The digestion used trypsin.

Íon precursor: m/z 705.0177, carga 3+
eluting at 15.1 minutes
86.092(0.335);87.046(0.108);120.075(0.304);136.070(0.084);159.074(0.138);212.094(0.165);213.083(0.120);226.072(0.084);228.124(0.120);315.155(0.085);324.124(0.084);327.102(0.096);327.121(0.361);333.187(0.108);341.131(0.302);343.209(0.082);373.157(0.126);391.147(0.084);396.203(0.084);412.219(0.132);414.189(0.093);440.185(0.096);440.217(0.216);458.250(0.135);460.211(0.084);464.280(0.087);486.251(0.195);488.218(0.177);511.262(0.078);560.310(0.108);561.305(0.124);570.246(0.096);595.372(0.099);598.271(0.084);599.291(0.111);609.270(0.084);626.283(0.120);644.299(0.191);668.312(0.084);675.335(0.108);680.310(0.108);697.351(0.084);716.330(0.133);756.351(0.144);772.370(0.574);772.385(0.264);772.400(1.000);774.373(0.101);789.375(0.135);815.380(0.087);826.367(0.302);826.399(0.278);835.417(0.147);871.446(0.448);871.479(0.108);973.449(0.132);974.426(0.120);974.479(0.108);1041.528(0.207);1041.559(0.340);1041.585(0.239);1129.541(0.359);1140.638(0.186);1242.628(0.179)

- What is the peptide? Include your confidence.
  TGVDLPNEFVGIVPDNLWK (fairly high, 90%)

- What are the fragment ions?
  b2 at 159.074, y2 at 333.187, b5 at 486.251, y4 at 560.310, internal PNEFVG at 644.299, y5 at 675.335, b7-NH3 at 680.310, b7 at 697.351, y6 at 772.400, b8 at 826.399, y7 at 871.479, b9 at 973.449, y9 at 1041.585, b11 at 1129.541, y10 at 1140.638, b12 at 1242.628